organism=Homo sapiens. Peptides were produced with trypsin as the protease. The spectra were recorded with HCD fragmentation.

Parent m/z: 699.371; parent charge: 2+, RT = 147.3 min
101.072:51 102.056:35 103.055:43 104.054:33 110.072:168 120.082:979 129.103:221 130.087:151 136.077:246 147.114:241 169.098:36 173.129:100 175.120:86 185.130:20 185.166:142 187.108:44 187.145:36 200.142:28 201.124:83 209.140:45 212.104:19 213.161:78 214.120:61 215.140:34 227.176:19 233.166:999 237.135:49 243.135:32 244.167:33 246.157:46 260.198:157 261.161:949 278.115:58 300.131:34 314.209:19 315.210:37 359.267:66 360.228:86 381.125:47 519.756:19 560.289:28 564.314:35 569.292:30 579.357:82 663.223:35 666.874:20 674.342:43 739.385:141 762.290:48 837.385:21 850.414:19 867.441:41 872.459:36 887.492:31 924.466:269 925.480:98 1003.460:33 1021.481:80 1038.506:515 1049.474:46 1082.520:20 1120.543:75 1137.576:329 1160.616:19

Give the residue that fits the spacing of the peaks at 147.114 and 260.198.
Peak-to-peak difference 113.084; matches leucine or isoleucine (L/I), residue mass 113.084.

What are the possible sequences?
FLVNGQC[+57.0215]GYVLK [confident, 99%]

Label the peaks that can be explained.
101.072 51 imm. Q
102.056 35 ?
103.055 43 ?
104.054 33 ?
110.072 168 ?
120.082 979 imm. F
129.103 221 y1-H2O
130.087 151 y1-NH3
136.077 246 imm. Y
147.114 241 y1
169.098 36 ?
173.129 100 ?
175.120 86 ?
185.130 20 ?
185.166 142 internal LV-CO
187.108 44 ?
187.145 36 ?
200.142 28 ?
201.124 83 ?
209.140 45 ?
212.104 19 ?
213.161 78 internal LV
214.120 61 internal VN
215.140 34 ?
227.176 19 ?
233.166 999 a2
237.135 49 ?
243.135 32 ?
244.167 33 ?
246.157 46 ?
260.198 157 y2
261.161 949 b2
278.115 58 ?
300.131 34 internal NGQ
314.209 19 ?
315.210 37 ?
359.267 66 y3
360.228 86 b3
381.125 47 internal C[+57.0215]GY
519.756 19 y9 2+
560.289 28 ?
564.314 35 ?
569.292 30 y10 2+
579.357 82 y5
663.223 35 ?
666.874 20 ?
674.342 43 ?
739.385 141 y6
762.290 48 ?
837.385 21 ?
850.414 19 y7-NH3
867.441 41 y7
872.459 36 ?
887.492 31 ?
924.466 269 y8
925.480 98 ?
1003.460 33 ?
1021.481 80 y9-NH3
1038.506 515 y9
1049.474 46 ?
1082.520 20 ?
1120.543 75 ?
1137.576 329 y10
1160.616 19 ?